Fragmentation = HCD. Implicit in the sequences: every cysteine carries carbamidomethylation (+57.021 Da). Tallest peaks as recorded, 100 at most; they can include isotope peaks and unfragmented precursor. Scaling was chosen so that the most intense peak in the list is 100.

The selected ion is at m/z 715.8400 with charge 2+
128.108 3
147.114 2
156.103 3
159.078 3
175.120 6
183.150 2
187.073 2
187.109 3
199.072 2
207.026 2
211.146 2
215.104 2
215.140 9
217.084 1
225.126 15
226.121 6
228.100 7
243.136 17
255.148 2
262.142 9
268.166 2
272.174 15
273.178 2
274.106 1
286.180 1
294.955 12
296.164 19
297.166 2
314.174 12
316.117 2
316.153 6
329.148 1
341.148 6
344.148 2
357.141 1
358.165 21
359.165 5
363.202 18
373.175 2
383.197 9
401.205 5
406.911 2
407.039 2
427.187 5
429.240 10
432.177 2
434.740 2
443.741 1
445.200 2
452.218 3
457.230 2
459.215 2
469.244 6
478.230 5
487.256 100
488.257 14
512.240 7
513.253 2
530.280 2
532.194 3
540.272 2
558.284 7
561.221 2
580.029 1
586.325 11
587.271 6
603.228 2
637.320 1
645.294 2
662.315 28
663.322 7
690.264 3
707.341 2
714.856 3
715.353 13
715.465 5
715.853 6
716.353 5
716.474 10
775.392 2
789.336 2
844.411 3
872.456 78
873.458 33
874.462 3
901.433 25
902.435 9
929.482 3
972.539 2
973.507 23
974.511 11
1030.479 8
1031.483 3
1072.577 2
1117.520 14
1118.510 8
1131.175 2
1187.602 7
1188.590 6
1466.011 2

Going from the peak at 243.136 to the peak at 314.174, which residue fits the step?
The peaks are 71.038 apart, matching alanine (A) with residue mass 71.037.

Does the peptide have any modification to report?
Yes, this peptide carries acetylation on the N-terminus.

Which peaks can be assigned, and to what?
ion	m/z
y4	487.26
y8	901.43
int. EEV	358.17
b3-H2O	296.16
b2	243.14
b2-H2O	225.13
y10	1117.52
y4 13C	488.26
b3	314.17
y5	586.33
y2	262.14
b4-H2O	383.20
a2	215.14
y8 13C	902.44
y9	1030.48
b5-H2O	512.24
int. PQD	341.15
b6	587.27
y4-H2O	469.24
int. PQ	226.12
int. EEV 13C	359.17
b4	401.21
y7	844.41
b1	156.10
int. SA	159.08
y9 13C	1031.48
a1	128.11
int. SE-H2O	199.07
y3-NH3	373.18
y1	147.11
int. EG	187.07
int. EGE	316.12
b3-H2O 13C	297.17
int. SEG	274.11
int. SE	217.08
a3	286.18

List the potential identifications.
#1 [+42.0106]-LSASEGEEVPQDK, probability 99%

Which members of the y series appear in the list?
y1, y2, y4, y5, y7, y8, y9 and y10.

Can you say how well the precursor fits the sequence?
Computed m/z 715.8359, giving +5.7 ppm error.

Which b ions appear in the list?
b1, b2, b3, b4 and b6.

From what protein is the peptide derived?
Apoptosis-inducing factor 1, mitochondrial (AIFM1, O95831), residues 115 to 127.